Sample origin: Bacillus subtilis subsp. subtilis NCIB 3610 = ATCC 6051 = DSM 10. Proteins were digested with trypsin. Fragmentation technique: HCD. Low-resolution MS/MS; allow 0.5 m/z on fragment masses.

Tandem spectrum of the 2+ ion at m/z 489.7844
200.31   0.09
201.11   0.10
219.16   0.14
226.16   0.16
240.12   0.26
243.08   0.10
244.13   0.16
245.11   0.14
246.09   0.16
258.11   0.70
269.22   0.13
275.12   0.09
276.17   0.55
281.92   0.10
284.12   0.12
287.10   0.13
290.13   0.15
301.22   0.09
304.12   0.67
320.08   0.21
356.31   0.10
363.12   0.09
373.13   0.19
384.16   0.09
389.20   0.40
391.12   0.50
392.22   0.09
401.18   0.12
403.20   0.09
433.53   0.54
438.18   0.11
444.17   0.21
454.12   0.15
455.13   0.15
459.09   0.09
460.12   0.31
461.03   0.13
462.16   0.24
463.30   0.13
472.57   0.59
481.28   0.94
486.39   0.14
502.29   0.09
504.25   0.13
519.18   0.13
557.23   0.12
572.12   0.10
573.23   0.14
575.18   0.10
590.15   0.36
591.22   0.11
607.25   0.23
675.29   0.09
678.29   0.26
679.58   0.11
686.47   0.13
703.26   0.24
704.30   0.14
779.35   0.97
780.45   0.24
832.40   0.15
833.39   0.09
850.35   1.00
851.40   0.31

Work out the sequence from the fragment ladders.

A precursor at m/z 489.7844 with charge 2+ means a neutral mass of 977.554 Da.

y series (read from the C-terminus; start 19.018, water plus a proton):
y2 276.17: +257.15 = a gap consistent with A + W, or C(+57.02) + P, or E + K/Q, or R + T
y3 389.20: +113.03 = L/I
y4 460.12: +70.92 = A
y5 607.25: +147.13 = F
y6 678.29: +71.04 = A
y7 779.35: +101.06 = T
y8 850.35: +71.00 = A
Interval from the last y ion to the full peptide (MH+): 128.21 = K/Q

From a start of one proton (1.007), the b ions read from the N-terminal end:
b? 301.22: +300.21 = a gap consistent with H + Y, or N + W
b? 519.18: +217.96 = a gap consistent with A + F, or A + M(+15.99), or M + S
b? 590.15: +70.97 = A
b? 703.26: +113.11 = L/I
b? 832.40: +129.14 = E
MH+ minus water minus the last b ion: 128.15 = K/Q

KATAFAIEK matches; calculated mass 977.555 Da. Note that the steps do not separate L from I or K from Q.

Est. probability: 0.99
Marked peaks:
850.35  y8
779.35  y7
304.12  y5²⁺
276.17  y2
389.20  y3
590.15  b6
460.12  y4
851.40  y8 iso1
678.29  y6
780.45  y7 iso1
703.26  b7
607.25  y5
832.40  b8
573.23  b6-NH3
704.30  b7 iso1
519.18  b5
284.12  b3-NH3
591.22  b6 iso1
301.22  b3